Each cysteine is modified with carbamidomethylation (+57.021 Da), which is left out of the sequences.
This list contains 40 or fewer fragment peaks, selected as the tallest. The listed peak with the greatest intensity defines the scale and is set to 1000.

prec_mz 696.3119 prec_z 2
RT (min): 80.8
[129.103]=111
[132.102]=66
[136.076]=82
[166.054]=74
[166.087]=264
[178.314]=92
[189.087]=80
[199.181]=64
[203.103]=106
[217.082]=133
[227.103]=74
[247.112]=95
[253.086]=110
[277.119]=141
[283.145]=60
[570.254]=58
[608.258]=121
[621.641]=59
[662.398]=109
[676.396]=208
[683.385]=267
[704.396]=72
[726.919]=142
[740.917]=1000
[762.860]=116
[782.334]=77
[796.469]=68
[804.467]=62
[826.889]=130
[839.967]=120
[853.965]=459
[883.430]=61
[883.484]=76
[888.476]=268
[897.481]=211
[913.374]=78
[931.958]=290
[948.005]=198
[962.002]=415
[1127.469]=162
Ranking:
  KNPDDPDMVDVF	highly likely
Mods: none | Formula: C60H90N14O22S | Calculated monoisotopic mass: 1390.6075 Da | Precursor error: +1.3 ppm | Share of listed intensity explained: 10% | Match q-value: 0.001 | Protein match: Filaggrin (FLG, P20930) | Measured neutral mass: 1390.609 Da
Peak assignments:
[129.103]=111 ?
[132.102]=66 ?
[136.076]=82 ?
[166.054]=74 ?
[166.087]=264 y_1
[178.314]=92 ?
[189.087]=80 ?
[199.181]=64 ?
[203.103]=106 ?
[217.082]=133 ?
[227.103]=74 ?
[247.112]=95 ?
[253.086]=110 ?
[277.119]=141 ?
[283.145]=60 ?
[570.254]=58 b_5
[608.258]=121 ?
[621.641]=59 ?
[662.398]=109 ?
[676.396]=208 ?
[683.385]=267 ?
[704.396]=72 ?
[726.919]=142 ?
[740.917]=1000 ?
[762.860]=116 ?
[782.334]=77 b_7
[796.469]=68 ?
[804.467]=62 ?
[826.889]=130 ?
[839.967]=120 ?
[853.965]=459 ?
[883.430]=61 ?
[883.484]=76 ?
[888.476]=268 ?
[897.481]=211 ?
[913.374]=78 b_8
[931.958]=290 ?
[948.005]=198 ?
[962.002]=415 ?
[1127.469]=162 b_10

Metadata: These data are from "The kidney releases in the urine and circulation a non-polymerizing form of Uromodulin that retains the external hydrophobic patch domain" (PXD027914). Origin (species): Homo sapiens. Sample conditions: method: Orbitrap Fusion Lumos, chymotrypsin digest, EThcD. Protease for the digest: chymotrypsin. The spectra were recorded with HCD fragmentation.